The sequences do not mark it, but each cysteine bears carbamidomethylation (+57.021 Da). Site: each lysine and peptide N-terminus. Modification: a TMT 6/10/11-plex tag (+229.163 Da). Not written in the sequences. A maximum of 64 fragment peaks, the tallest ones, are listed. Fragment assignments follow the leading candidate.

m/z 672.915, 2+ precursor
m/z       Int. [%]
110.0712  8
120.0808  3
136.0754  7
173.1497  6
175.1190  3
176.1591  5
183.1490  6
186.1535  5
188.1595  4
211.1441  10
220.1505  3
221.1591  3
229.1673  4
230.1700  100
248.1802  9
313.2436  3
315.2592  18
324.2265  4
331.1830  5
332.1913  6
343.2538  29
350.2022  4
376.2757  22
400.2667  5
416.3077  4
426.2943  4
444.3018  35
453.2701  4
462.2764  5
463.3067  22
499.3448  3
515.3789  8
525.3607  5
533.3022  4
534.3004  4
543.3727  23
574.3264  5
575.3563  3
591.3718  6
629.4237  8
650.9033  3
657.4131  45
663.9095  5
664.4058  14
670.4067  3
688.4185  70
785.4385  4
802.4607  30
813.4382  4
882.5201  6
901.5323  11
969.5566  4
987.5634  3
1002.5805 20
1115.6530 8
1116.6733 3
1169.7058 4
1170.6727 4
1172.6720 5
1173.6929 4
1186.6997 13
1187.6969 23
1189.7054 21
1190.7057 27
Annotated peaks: 230.1700 cleaved tag | 315.2592 a1 | 343.2538 b1 | 376.2757 y1 | 416.3077 a2 | 426.2943 b2-H2O | 444.3018 b2 | 463.3067 y2 | 515.3789 a3 | 525.3607 b3-H2O | 543.3727 b3 | 591.3718 y3 | 657.4131 b4 | 663.9095 precursor-H2O++ | 664.4058 precursor-NH3++ | 670.4067 y4-H2O | 688.4185 y4 | 785.4385 y5-NH3 | 802.4607 y5 | 882.5201 b6 | 901.5323 y6 | 969.5566 b7 | 1002.5805 y7
Candidate: LTVNPQSK
Conf.: 0.99
Alternative assignments: none
Mods: only the fixed ones; Chemical formula: C54[13C]8H107N13[15N]2O17; Theoretical neutral mass: 1343.8178 Da; Bond coverage: 7 of 7; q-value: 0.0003

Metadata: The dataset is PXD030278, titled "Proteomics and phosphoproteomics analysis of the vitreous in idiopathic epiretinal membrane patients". Taxonomy: Homo sapiens. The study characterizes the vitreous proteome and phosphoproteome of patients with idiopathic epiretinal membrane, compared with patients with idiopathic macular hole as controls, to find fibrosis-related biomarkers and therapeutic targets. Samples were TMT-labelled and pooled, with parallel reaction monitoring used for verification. The sample: material: vitreous humor. Proteolysis was carried out with trypsin. Fragmentation was carried out by HCD, with Orbitrap Exploris 480 as the instrument.